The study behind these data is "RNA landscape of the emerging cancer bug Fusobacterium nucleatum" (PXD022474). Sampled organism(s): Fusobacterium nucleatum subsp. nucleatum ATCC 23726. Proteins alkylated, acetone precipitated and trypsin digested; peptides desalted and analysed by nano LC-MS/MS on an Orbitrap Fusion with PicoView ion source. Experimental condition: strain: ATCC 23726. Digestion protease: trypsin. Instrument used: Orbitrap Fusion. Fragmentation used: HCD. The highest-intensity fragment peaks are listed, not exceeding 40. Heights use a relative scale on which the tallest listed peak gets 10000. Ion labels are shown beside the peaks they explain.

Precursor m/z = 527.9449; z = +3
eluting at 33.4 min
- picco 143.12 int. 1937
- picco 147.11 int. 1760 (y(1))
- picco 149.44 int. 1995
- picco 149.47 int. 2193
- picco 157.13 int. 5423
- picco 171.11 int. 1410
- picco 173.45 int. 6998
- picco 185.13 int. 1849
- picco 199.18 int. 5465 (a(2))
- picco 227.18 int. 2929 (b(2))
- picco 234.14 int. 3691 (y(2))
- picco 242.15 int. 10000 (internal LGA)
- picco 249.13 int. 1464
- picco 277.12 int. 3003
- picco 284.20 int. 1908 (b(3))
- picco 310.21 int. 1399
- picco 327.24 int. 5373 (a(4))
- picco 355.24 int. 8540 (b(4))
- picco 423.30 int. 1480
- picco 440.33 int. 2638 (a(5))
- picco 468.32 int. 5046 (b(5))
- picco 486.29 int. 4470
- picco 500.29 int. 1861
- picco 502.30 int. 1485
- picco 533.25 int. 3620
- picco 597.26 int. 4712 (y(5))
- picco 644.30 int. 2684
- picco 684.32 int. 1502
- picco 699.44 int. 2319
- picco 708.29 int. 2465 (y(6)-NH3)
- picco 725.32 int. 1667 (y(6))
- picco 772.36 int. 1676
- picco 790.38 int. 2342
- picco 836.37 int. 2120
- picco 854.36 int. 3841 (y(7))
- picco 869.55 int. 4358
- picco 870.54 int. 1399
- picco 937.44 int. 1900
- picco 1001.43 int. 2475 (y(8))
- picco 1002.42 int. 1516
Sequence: ILGAILFEQTM[Oxidation]DSK [firm]
PTMs: oxidation on M11
Molecular formula: C70H116N16O23S
Theoretical neutral mass: 1580.8120 Da
Matched intensity: 50%
Backbone bonds with an ion: 10 of 13
Source protein: Fructose-bisphosphate aldolase class 1 (fda, Q8RGH3)
Residues: 67-80
Taxon: Fusobacterium nucleatum
Precursor neutral mass: 1580.813 Da
Residues the ladder does not order: T10-D12